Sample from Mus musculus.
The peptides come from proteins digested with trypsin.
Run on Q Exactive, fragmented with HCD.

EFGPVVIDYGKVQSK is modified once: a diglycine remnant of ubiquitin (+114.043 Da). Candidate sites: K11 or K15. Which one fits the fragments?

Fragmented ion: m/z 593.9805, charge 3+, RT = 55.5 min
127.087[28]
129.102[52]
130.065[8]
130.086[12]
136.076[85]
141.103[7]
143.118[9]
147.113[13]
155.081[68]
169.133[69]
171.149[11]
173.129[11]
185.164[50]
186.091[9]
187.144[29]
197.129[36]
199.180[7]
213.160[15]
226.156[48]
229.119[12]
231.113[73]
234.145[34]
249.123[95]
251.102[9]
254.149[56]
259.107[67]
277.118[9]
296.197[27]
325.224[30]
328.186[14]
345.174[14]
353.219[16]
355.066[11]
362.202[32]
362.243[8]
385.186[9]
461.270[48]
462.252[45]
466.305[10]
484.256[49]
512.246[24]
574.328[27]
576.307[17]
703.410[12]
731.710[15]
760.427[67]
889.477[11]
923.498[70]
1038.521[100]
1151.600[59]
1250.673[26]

Assigned site K11: EFGPVVIDYGK[GG]VQSK. The assignment to K11 agrees with y_2 at 234.145, y_3 at 362.202 and y_4 at 461.270, while the assignment to K15 does not.

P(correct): 0.99
Peak labels: GP-CO internal (127.087) | y_1-H2O (129.102) | y_1-NH3 (130.086) | immonium Y (136.076) | y_1 (147.113) | GP internal (155.081) | PV-CO internal (169.133) | VI-CO internal (185.164) | PV internal (197.129) | VI internal (213.160) | ID internal (229.119) | y_2 (234.145) | a_2 (249.123) | GPV internal (254.149) | b_2-H2O (259.107) | b_2 (277.118) | PVV internal (296.197) | VID internal (328.186) | y_3-NH3 (345.174) | GPVV internal (353.219) | y_3 (362.202) | y_4 (461.270) | y_7^2 (462.252) | b_5-H2O (512.246) | y_9^2 (576.307) | y_5 (703.410) | y_6 (760.427) | y_7 (923.498) | y_8 (1038.521) | y_9 (1151.600) | y_10 (1250.673)